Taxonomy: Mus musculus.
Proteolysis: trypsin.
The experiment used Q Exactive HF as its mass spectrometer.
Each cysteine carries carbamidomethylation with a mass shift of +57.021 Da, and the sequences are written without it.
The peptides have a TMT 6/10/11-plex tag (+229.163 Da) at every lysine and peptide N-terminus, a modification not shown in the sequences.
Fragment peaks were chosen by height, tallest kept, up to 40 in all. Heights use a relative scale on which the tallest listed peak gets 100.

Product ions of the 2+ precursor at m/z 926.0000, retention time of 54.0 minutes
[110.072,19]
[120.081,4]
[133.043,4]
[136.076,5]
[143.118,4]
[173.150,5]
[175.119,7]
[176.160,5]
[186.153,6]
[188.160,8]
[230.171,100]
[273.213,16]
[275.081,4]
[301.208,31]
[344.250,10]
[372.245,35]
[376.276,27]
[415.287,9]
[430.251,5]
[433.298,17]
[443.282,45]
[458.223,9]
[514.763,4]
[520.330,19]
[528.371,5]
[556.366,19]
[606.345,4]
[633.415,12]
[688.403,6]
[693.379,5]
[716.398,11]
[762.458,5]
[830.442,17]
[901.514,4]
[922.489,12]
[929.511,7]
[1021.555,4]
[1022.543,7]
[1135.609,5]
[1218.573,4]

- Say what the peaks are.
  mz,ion
376.276,y1
433.298,y2
520.330,y3
633.415,y4
762.458,y5
922.489,y6
1021.555,y7
1135.609,y8
301.208,b1
372.245,b2
443.282,b3
556.366,b4
716.398,b5
830.442,b6
929.511,b7
1218.573,b9
273.213,a1
344.250,a2
415.287,a3
528.371,a4
688.403,a5
901.514,a7
275.081,internal CN
133.043,immonium C(cam)
230.171,tag ion

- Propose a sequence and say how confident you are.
  AAALCNVCELSGK
Certainty: high, 99%
Could also be: n/a

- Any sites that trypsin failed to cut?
  Zero missed sites.

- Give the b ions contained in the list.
  b1, b2, b3, b4, b5, b6, b7 and b9.

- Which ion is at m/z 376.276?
  Identity of m/z 376.276: y1 - the last residue (K), charge 1+.